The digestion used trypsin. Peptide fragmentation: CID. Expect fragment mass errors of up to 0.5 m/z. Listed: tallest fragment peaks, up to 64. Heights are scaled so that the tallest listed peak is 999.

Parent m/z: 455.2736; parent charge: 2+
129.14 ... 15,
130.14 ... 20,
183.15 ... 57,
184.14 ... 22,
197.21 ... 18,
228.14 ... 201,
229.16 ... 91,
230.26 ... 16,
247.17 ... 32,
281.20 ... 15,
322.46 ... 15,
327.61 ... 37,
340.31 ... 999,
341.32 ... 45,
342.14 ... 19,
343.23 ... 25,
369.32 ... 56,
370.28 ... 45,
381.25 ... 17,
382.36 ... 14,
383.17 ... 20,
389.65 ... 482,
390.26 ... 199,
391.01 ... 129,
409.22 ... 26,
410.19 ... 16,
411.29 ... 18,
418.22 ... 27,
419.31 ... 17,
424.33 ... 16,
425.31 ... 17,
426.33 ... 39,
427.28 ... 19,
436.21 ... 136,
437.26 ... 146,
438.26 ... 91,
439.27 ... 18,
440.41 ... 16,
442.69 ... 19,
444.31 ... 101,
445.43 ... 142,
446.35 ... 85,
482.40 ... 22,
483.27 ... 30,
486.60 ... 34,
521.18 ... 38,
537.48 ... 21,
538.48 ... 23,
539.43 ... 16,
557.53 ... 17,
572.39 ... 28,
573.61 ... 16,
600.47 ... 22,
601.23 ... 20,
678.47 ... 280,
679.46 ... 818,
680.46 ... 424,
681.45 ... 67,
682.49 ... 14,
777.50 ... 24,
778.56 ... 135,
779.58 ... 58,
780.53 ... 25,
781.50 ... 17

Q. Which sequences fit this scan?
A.
1. KTLEKYK, probability 95%

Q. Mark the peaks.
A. 343.23: b3, 444.31: a4, 572.39: a5, 600.47: b5

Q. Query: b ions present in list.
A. b3 and b5.

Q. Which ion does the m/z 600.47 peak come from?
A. The ion observed at m/z 600.47 is b5. It represents the first 5 residues (KTLEK), charge 1+.

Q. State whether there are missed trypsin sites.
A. After K1 and K5; 2 in total.

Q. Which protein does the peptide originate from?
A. Testicular spindle-associated protein SHCBP1L (SHCBP1L, Q9BZQ2), residues 305 to 311.